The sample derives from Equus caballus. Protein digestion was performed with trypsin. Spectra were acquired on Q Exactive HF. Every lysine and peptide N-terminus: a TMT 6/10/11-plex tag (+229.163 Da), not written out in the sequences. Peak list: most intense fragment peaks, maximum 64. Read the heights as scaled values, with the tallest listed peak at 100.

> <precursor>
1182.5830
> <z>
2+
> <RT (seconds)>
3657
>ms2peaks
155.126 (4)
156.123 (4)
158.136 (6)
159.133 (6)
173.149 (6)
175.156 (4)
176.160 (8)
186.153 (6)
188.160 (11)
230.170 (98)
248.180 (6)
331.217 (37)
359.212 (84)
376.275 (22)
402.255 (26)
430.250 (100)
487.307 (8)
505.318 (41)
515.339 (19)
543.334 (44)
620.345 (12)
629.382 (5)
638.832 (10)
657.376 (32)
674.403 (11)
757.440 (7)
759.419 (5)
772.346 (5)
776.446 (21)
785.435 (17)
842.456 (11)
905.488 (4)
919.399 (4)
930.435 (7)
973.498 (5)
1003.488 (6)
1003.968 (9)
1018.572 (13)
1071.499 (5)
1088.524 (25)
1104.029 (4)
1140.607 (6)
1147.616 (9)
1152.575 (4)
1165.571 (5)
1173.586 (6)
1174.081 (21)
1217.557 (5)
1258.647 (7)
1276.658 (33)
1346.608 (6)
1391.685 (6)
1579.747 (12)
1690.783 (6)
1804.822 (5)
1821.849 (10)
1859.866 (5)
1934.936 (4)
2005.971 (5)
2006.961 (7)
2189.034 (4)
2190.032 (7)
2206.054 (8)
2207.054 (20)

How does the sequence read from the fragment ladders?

A precursor at m/z 1182.5830 with charge 2+ means a neutral mass of 2363.151 Da.

y ladder, starting at 19.018 for water plus a proton, read from the C-terminus:
y1 376.275: +357.257 = K(+229.16)
y2 505.318: +129.043 = E
y3 620.345: +115.027 = D
y4 776.446: +156.101 = R
y5 905.488: +129.042 = E
y6 1018.572: +113.084 = L/I
y7 1147.616: +129.044 = E
y8 1276.658: +129.042 = E
y9 1391.685: +115.027 = D
y11 1579.747: +188.062 = possibly G + M, or S + T
y13 1821.849: +242.102 = possibly N + Q
y14 1934.936: +113.087 = L/I
y15 2005.971: +71.035 = A
Step from the final y ion to the whole peptide (MH+): 358.19 = E with the terminal +229.16

b series read N-terminus first; origin at a proton (1.007):
b1 359.212: +358.205 = E with the terminal +229.16
b2 430.250: +71.038 = A
b3 543.334: +113.084 = L/I
b4 657.376: +114.042 = N
b5 785.435: +128.059 = Q
b6 842.456: +57.021 = G
b7 973.498: +131.042 = M
b8 1088.524: +115.026 = D
b9 1217.557: +129.033 = E
b10 1346.608: +129.051 = E
b? 1859.866: +513.258 = an unresolved gap
Step from the final b ion to the whole peptide (MH+ - H2O): 486.28 = possibly E + K(+229.16)

EAINQGMDEELERDEK, calculated mass 2363.168 Da, is the peptide that was matched. The steps do not tell L from I, so the letters chosen there are not shown by the ladders.

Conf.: 99%
Labelled peaks:
* 376.275 = y1 +K
* 505.318 = y2 +E
* 620.345 = y3 +D
* 776.446 = y4 +R
* 905.488 = y5 +E
* 1018.572 = y6 +L
* 1147.616 = y7 +E
* 1276.658 = y8 +E
* 638.832 = y8 2+
* 1391.685 = y9 +D
* 1579.747 = y11 +GM
* 1821.849 = y13 +NQ
* 1934.936 = y14 +I
* 2005.971 = y15 +A
* 1003.488 = y15 2+
* 359.212 = b1 +E
* 430.250 = b2 +A
* 543.334 = b3 +I
* 657.376 = b4 +N
* 785.435 = b5 +Q
* 842.456 = b6 +G
* 973.498 = b7 +M
* 1088.524 = b8 +D
* 1217.557 = b9 +E
* 1346.608 = b10 +E
* 1859.866 = b14
* 930.435 = b14 2+
* 487.307 = y2-H2O
* 759.419 = y4-NH3
* 1258.647 = y8-H2O
* 1690.783 = y12-NH3
* 1804.822 = y13-NH3
* 1071.499 = b8-NH3
* 331.217 = a1
* 402.255 = a2
* 515.339 = a3
* 629.382 = a4
* 757.440 = a5
* 1173.586 = precursor-H2O 2+
* 1174.081 = precursor-NH3 2+
* 230.170 = tag ion
* 2006.961 = y15 isotope